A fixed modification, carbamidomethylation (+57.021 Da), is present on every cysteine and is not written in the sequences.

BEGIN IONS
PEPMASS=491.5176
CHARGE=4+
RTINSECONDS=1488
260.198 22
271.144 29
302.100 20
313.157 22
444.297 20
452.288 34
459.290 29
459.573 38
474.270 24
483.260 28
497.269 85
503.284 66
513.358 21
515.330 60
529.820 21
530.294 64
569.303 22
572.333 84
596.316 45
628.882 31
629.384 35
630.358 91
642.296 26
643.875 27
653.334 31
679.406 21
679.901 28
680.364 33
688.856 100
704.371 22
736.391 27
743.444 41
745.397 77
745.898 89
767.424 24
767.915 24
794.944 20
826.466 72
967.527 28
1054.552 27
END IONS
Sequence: NFLVIANHSSHLDAGLVR, 99%
Mods: none; Formula: C87H139N27O25; Calculated monoisotopic mass: 1962.0435 Da; Precursor mass error: -1.1 ppm; Share of listed intensity explained: 54%; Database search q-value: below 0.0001; Species: Myxococcus xanthus; Neutral mass: 1962.041 Da
Fragment annotation:
444.297	y4
459.573	y13(3+)
474.270	b4
497.269	y14(3+)
515.330	y5
530.294	y15(3+)
596.316	y11(2+)
630.358	y6
653.334	y12(2+)
688.856	y13(2+)
736.391	y14-18(2+)
743.444	y7
745.397	y14(2+)
745.898	y14(2+) isotope
794.944	y15(2+)
967.527	y9
1054.552	y10

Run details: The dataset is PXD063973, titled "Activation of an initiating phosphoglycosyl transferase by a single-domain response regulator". Organism: Myxococcus xanthus DK 1622. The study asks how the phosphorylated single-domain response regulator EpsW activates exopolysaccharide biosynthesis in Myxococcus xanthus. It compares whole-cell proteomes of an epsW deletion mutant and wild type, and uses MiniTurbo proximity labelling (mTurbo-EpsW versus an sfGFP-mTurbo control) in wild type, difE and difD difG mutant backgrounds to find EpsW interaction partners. Sample details: strain: DK1622 background; material: cells. Enzymatic digestion was performed using trypsin. Instrument used: Orbitrap Exploris 480. Fragmentation used: HCD.